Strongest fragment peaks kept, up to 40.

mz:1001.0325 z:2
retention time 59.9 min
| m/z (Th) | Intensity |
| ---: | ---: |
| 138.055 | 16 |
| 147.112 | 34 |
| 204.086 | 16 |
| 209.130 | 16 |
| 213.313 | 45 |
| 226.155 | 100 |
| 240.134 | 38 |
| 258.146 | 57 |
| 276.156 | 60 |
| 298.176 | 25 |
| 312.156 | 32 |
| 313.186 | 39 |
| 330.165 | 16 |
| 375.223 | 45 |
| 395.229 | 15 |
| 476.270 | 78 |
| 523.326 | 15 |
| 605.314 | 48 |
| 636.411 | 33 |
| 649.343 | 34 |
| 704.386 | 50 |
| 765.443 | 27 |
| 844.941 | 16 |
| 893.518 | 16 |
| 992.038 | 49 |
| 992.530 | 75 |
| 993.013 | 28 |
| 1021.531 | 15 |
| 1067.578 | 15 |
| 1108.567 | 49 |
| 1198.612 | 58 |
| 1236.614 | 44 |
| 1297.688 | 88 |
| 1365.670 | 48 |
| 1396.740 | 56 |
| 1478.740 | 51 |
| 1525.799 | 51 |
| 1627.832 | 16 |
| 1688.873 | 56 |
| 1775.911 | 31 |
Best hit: KPSPILEQSSMVVETVEK
Estimated confidence: almost certain
PTMs: none
Explained intensity: 90%
Cleavages seen: 15 of 17
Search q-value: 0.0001
Protein: Filamin-A (DPMN_032751, A0A9D4RKE0)
Location: 728-745
Species: Dreissena polymorpha
Precursor neutral mass: 2000.050 Da
Order not fixed by the main ion series: K1-P2, P4-I5
Fragment assignments: 147.11 -> y1, 209.13 -> b2-NH3, 226.16 -> b2, 258.15 -> y2-H2O, 276.16 -> y2, 298.18 -> int SPI, 312.16 -> int VET-H2O, 313.19 -> b3, 330.17 -> int VET, 375.22 -> y3, 395.23 -> int PSPI, 476.27 -> y4, 523.33 -> b5, 605.31 -> y5, 636.41 -> b6, 649.34 -> b12^2, 704.39 -> y6, 765.44 -> b7, 844.94 -> y15^2, 893.52 -> b8, 992.04 -> p-H2O^2, 992.53 -> p-NH3^2, 1021.53 -> y9, 1067.58 -> b10, 1108.57 -> y10, 1198.61 -> b11, 1236.61 -> y11, 1297.69 -> b12, 1365.67 -> y12, 1396.74 -> b13, 1478.74 -> y13, 1525.80 -> b14, 1688.87 -> y15, 1775.91 -> y16

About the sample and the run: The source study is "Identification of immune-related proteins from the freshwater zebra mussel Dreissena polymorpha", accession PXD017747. The specimen is from Dreissena polymorpha. Enzyme used for proteolysis: trypsin. Recorded on Q Exactive HF.